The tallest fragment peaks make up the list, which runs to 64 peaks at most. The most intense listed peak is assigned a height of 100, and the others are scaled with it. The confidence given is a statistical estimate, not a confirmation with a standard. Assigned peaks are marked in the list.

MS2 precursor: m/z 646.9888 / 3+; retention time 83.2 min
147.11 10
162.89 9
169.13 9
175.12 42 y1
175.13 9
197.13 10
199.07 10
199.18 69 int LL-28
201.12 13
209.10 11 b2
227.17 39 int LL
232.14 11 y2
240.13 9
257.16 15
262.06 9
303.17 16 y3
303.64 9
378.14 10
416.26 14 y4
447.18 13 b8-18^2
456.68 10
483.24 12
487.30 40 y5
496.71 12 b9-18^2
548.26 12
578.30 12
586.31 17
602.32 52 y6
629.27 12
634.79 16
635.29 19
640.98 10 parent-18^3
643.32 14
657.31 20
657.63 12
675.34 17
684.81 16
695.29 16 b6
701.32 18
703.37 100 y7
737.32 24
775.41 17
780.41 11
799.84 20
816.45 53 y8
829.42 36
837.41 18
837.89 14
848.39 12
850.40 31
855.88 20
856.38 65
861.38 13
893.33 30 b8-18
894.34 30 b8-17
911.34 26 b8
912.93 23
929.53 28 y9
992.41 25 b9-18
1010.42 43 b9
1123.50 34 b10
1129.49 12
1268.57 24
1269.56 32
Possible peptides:
1) AHENQDESVLLTDALAGR (prob. 99%)
Modifications: none; Molecular formula: C80H131N25O31; Theoretical neutral mass: 1937.9443 Da; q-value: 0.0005; Precursor neutral mass: 1937.945 Da

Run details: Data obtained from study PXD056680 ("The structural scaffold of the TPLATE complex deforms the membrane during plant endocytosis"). In terms of species, the sample is from Arabidopsis thaliana. The study determines the structure and flexibility of the plant TPLATE endocytic complex by integrative structural approaches including crosslinking mass spectrometry. Purified TPLATE complex crosslinked with DSSO in solution, reduced, alkylated, Trypsin/LysC digested; nanoLC on 50 cm μPAC C18 column, Orbitrap Fusion Lumos data-dependent acquisition with stepped HCD. Enzymatic digestion was performed using trypsin.